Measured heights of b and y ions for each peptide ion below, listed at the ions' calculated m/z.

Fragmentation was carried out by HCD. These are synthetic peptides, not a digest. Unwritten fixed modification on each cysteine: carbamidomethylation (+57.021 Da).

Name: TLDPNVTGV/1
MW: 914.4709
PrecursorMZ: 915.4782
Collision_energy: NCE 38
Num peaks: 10
118.086 5 y1
175.108 17 y2
215.139 67 b2
276.155 28 y3
330.166 100 b3
375.224 8 y4
427.219 10 b4
541.262 18 b5
586.320 23 y6
640.330 22 b6

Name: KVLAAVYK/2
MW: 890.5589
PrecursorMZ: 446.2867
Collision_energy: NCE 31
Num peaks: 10
147.113 34 y1
228.171 8 b2
310.176 81 y2
409.245 22 y3
480.282 19 y4
483.329 11 b5
551.319 31 y5
582.397 12 b6
664.403 100 y6
763.471 47 y7

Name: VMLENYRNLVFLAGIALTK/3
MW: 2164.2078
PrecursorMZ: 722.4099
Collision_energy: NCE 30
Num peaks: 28
147.113 3 y1
231.116 32 b2
248.160 12 y2
344.200 5 b3
361.245 8 y3
432.282 26 y4
510.750 15 b8^2
545.366 3 y5
567.292 34 b9^2
602.387 44 y6
616.826 10 b10^2
673.424 58 y7
690.361 3 b11^2
708.440 2 y13^2
786.508 30 y8
789.972 2 y14^2
846.993 13 y15^2
902.993 2 b16^2
911.515 31 y16^2
933.577 61 y9
959.535 5 b17^2
968.057 100 y17^2
1020.493 17 b8
1032.645 9 y10
1033.577 25 y18^2
1133.577 25 b9
1232.646 24 b10
1379.714 11 b11

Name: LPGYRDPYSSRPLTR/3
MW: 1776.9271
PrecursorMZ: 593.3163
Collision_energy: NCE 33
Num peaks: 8
175.119 8 y1
211.144 2 b2
486.303 7 y4
538.796 100 y9^2
596.309 2 y10^2
646.823 2 b11^2
702.357 37 b6
802.415 2 b14^2

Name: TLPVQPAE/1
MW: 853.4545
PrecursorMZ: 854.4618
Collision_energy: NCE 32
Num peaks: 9
148.060 4 y1
215.139 19 b2
219.098 44 y2
312.192 22 b3
316.150 100 y3
411.260 11 b4
444.209 33 y4
539.319 11 b5
640.330 67 y6

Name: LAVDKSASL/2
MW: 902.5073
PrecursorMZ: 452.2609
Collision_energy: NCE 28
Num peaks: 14
132.102 11 y1
185.128 64 b2
219.134 10 y2
284.197 3 b3
343.198 5 b7^2
360.200 8 y7^2
399.224 2 b4
505.298 12 y5
614.351 2 b6
620.325 44 y6
685.388 4 b7
719.393 100 y7
772.420 9 b8
790.430 48 y8

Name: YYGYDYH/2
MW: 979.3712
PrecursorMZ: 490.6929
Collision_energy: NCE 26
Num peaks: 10
156.077 22 y1
319.140 17 y2
327.134 12 b2
384.155 3 b3
409.161 4 y6^2
434.167 5 y3
597.230 5 y4
654.252 100 y5
662.246 3 b5
817.315 33 y6

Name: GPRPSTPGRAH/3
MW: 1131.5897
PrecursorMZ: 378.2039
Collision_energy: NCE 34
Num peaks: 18
155.081 4 b2
156.077 20 y1
156.095 4 b3^2
227.114 6 y2
248.137 3 b5^2
269.148 38 y5^2
311.183 45 b3
383.215 6 y3
408.235 3 b4
440.236 45 y4
453.749 5 b9^2
489.765 2 y9^2
495.267 39 b5
537.289 100 y5
538.291 23 y10^2
596.315 11 b6
638.337 2 y6
725.369 2 y7

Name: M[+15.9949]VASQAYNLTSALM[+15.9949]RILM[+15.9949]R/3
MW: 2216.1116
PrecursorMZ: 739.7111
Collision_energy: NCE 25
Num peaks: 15
175.119 2 y1
247.111 39 b2
318.148 32 b3
405.180 5 b4
533.239 3 b5
604.276 3 b6
612.334 3 y10^2
668.876 3 y11^2
725.897 6 y12^2
807.429 15 y13^2
842.947 27 y14^2
906.977 15 y15^2
950.493 58 y16^2
986.011 100 y17^2
1035.545 6 y18^2

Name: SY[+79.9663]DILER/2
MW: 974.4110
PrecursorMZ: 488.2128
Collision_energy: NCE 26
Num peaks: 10
175.119 22 y1
304.162 36 y2
331.069 46 b2
417.246 69 y3
446.096 73 b3
530.330 32 y4
559.180 18 b4
645.357 100 y5
672.264 3 b5
888.386 20 y6

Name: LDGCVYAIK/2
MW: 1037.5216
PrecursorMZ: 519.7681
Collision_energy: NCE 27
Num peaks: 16
147.113 14 y1
229.118 37 b2
260.197 6 y2
286.140 4 b3
331.234 10 y3
377.202 1 y6^2
405.713 2 y7^2
446.170 2 b4
463.226 2 y8^2
494.297 19 y4
593.366 16 y5
753.396 9 y6
779.339 5 b7
810.418 100 y7
892.423 1 b8
925.445 86 y8

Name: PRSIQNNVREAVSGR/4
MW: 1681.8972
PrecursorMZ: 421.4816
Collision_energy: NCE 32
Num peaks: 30
160.090 4 y3^2
171.100 7 b3^2
175.119 21 y1
209.624 2 y4^2
227.642 5 b4^2
232.140 12 y2
254.161 17 b2
291.672 15 b5^2
319.172 97 y3
341.193 32 b3
348.693 4 b6^2
387.714 22 y7^2
398.883 3 b10^3
405.714 2 b7^2
418.241 16 y4
437.249 44 y8^2
454.277 46 b4
489.278 9 y5
494.270 52 y9^2
529.289 7 y14^3
533.299 4 b9^2
551.292 100 y10^2
582.336 16 b5
597.821 17 b10^2
615.321 17 y11^2
618.321 7 y6
633.339 20 b11^2
682.873 2 b12^2
696.379 5 b6
810.422 1 b7

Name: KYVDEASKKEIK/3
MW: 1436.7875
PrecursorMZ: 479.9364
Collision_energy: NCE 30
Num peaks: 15
147.113 22 y1
260.197 33 y2
366.734 7 y6^2
402.253 19 y7^2
466.774 7 y8^2
506.261 10 b4
517.334 15 y4
524.288 22 y9^2
525.285 8 b9^2
573.822 53 y10^2
589.806 20 b10^2
646.348 27 b11^2
655.354 100 y11^2
732.461 12 y6
1047.568 11 y9

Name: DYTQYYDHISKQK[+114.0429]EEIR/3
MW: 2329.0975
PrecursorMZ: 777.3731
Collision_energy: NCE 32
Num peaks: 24
175.119 17 y1
279.098 44 b2
288.203 34 y2
380.145 13 b3
417.246 10 y3
508.204 3 b4
522.793 5 y7^2
546.288 15 y4
566.309 12 y8^2
622.852 9 y9^2
671.267 7 b5
691.381 59 y10^2
748.894 22 y11^2
788.426 27 y5
830.426 49 y12^2
911.958 95 y13^2
916.485 25 y6
975.987 23 y14^2
1026.511 60 y15^2
1044.580 20 y7
1131.612 100 y8
1244.696 28 y9
1381.755 11 y10
1496.782 7 y11